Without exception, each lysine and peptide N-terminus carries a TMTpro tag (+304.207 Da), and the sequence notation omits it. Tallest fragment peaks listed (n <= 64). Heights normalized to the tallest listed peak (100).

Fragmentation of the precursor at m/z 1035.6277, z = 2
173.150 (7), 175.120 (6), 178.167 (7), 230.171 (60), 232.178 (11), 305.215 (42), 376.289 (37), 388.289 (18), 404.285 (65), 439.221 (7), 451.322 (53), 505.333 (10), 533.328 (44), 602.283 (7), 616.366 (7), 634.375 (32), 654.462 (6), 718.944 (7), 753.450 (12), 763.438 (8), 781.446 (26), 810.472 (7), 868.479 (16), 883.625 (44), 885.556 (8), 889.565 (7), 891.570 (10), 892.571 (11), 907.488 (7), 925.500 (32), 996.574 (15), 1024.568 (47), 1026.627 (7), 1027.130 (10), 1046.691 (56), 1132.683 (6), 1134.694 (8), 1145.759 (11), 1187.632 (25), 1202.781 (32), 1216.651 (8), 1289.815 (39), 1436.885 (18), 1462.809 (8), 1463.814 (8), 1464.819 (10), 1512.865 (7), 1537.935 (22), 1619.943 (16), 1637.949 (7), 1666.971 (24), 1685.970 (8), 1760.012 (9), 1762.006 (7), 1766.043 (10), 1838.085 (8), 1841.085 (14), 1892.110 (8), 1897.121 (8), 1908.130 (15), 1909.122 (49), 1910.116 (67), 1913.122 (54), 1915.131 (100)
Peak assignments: intact tag 305.215, a1+ 376.289, b1+ 404.285, y1+ 451.322, a2+ 505.333, b2+ 533.328, b3-H2O+ 616.366, b3+ 634.375, y7++ 718.944, a4+ 753.450, b4-H2O+ 763.438, b4+ 781.446, b9++ 810.472, b5+ 868.479, y2+ 883.625, b6-H2O+ 907.488, b6+ 925.500, a7+ 996.574, b7+ 1024.568, parent-H2O++ 1026.627, parent-H2O++ iso1 1027.130, y3+ 1046.691, y4+ 1145.759, b8+ 1187.632, y5+ 1202.781, y6+ 1289.815, y7+ 1436.885, y8+ 1537.935, b9+ 1619.943, y9+ 1666.971
Rank 1: VETFSGVYKK, 0.99
Modified residues: only the fixed ones; Elemental formula: C78[13C]21H159N15[15N]6O25; Theoretical neutral mass: 2069.2343 Da; Matched intensity: 57%; From protein: Small ribosomal subunit protein eS7 (Rps7, P62082); Measured neutral mass: 2069.241 Da; Residues the ladder does not order: none

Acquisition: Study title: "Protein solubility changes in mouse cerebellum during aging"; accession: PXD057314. The origin of the sample is Mus musculus. Tissue fractions separated on short gels, in-gel trypsin digestion, TMT 18-plex labelling, pooling, basic pH RP offline fractionation, then nano C18 RP LC-MS/MS (90 min) on Orbitrap Exploris 480 in data-dependent HCD mode. The sample: run type: fraction series; material: cerebellum; fraction: 30. Proteins were digested with trypsin. Peptides were fragmented with HCD and the spectra were recorded on Orbitrap Exploris 480.